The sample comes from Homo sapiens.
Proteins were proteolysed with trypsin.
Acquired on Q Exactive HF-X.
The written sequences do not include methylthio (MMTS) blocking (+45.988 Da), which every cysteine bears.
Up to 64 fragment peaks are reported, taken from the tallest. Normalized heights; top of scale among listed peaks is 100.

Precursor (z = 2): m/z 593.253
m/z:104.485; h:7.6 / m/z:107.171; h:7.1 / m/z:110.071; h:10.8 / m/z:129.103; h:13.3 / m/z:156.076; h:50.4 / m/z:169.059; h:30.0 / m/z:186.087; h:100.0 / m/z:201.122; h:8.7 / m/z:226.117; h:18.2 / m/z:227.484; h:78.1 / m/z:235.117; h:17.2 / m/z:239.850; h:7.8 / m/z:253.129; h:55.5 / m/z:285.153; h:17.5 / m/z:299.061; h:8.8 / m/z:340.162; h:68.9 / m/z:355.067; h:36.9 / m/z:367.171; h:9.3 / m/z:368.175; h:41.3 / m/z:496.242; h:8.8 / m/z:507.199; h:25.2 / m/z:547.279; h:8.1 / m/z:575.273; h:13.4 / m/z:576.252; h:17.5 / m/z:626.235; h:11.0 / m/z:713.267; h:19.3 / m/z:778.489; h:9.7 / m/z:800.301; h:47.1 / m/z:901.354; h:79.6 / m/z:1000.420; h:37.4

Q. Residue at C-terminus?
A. Arginine [R].

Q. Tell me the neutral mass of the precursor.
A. 1184.491 Da, which is the difference m/z − 1.00728 multiplied by 2.

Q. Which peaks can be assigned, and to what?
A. b_2-NH3 = 169.06, b_2 = 186.09, b_3 = 285.15, y_5 = 626.24, y_6 = 713.27, y_7 = 800.30, y_8 = 901.35, y_9 = 1000.42

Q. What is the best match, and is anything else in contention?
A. GQVTSSCSSQR
Confidence: almost certain, 99%

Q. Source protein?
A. Glucose 1,6-bisphosphate synthase (PGM2L1, Q6PCE3), residues 119 to 129.

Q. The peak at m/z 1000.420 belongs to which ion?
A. What appears at m/z 1000.420 is y_9, namely the last 9 residues (VTSSCSSQR), charge 1+.

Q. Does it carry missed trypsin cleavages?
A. Zero.